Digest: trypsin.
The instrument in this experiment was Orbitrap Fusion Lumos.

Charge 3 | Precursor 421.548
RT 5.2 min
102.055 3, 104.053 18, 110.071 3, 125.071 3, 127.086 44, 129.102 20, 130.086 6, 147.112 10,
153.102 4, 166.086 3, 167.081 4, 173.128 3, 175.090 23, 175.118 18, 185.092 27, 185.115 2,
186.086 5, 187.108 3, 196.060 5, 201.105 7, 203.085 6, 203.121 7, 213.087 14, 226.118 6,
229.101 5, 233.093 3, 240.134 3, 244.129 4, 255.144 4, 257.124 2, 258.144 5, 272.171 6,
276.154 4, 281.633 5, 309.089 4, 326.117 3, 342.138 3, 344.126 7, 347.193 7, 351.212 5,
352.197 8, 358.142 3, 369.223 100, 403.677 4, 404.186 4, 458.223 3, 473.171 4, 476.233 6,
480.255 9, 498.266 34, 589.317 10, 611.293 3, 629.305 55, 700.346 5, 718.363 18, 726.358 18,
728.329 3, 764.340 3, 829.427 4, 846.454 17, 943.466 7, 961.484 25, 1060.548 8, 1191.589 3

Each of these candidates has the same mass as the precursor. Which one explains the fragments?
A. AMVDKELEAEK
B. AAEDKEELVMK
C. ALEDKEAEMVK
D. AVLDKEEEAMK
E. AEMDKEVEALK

A
Totals of matched b and y ions: 11 for A, 2 for B, 2 for C, 2 for D and 2 for E.

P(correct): 99%
Labelled peaks:
imm E: 102.055
imm M: 104.053
y_1-H2O: 129.102
y_1-NH3: 130.086
y_1: 147.112
a_2: 175.090
b_2: 203.085
y_2-H2O: 258.144
y_2: 276.154
y_3: 347.193
y_4-H2O: 458.223
y_4: 476.233
y_5: 589.317
y_6-H2O: 700.346
y_6: 718.363
y_7-NH3: 829.427
y_7: 846.454
y_8-H2O: 943.466
y_8: 961.484
y_9: 1060.548
y_10: 1191.589